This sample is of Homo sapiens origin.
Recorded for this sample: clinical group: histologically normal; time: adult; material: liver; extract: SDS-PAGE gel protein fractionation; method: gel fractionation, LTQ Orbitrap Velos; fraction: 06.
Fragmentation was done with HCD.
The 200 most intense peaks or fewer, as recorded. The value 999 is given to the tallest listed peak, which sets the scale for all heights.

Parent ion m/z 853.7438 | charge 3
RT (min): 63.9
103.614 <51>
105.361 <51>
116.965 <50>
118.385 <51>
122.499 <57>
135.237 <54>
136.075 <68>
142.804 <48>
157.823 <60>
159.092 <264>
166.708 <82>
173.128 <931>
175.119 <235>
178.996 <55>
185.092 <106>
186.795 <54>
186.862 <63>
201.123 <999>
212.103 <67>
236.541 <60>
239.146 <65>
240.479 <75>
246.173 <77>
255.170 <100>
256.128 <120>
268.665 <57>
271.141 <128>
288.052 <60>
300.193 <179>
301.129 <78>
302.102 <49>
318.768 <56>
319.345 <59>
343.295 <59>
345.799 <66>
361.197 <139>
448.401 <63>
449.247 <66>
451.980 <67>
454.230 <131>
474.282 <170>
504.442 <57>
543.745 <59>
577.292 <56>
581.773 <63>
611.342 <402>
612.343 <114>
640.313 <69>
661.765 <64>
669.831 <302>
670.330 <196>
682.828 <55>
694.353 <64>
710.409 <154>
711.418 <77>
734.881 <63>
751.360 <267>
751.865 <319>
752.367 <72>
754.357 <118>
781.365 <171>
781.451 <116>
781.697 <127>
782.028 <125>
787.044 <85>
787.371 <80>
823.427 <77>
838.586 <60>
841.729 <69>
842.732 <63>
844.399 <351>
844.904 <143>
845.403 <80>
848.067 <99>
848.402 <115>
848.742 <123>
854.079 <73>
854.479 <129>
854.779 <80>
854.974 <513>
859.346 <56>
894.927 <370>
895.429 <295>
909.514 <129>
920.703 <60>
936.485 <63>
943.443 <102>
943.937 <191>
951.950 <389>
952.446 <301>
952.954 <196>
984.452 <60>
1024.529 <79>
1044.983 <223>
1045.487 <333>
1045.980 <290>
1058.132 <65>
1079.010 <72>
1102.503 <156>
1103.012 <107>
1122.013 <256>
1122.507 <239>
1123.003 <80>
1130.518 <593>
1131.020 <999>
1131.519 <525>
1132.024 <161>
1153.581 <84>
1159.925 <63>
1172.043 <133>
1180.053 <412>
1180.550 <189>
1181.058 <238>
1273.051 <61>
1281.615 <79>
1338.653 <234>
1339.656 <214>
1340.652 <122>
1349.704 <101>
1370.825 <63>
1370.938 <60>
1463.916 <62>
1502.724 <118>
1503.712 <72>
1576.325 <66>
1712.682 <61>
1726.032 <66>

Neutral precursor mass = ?
Multiplying (m/z − 1.00728) by 3 gives a neutral mass of 2558.210 Da.

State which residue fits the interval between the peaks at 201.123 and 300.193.
gap=99.070; residue=valine (V); residue mass=99.068

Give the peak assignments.
175.119 (y1); 361.197 (y2); 474.282 (y3); 611.342 (y4); 710.409 (y5); 781.451 (y6); 909.514 (y7); 1024.529 (y8); 1338.653 (y11); 669.831 (y11++); 751.360 (y12++); 844.399 (y13++); 894.927 (y14++); 951.950 (y15++); 1044.983 (y16++); 1130.518 (y18++); 1180.053 (y19++); 201.123 (b2); 300.193 (b3); 943.443 (y15-NH3++); 1122.013 (y18-NH3++); 454.230 (b5-NH3); 640.313 (b6-NH3); 754.357 (b7-NH3); 173.128 (a2); 848.067 (p-NH3+++); 271.141 (int. VGN); 301.129 (int. NW); 136.075 (immonium Y); 159.092 (immonium W); 612.343 (y4 isotope); 670.330 (y11++ isotope); 711.418 (y5 isotope); 751.865 (y12++ isotope); 752.367 (y12++ 2nd isotope); 844.904 (y13++ isotope); 845.403 (y13++ 2nd isotope); 848.402 (p-NH3+++ isotope); 848.742 (p-NH3+++ 2nd isotope); 895.429 (y14++ isotope); 943.937 (y15-NH3++ isotope); 952.446 (y15++ isotope); 952.954 (y15++ 2nd isotope); 1045.487 (y16++ isotope); 1045.980 (y16++ 2nd isotope); 1122.507 (y18-NH3++ isotope); 1123.003 (y18-NH3++ 2nd isotope); 1131.020 (y18++ isotope); 1131.519 (y18++ 2nd isotope); 1132.024 (y18++ 3rd isotope); 1180.550 (y19++ isotope); 1181.058 (y19++ 2nd isotope); 1339.656 (y11 isotope); 1340.652 (y11 2nd isotope)

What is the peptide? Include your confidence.
1. SLVGNWNTWYGEQDQAVHLWR - near certain, 98%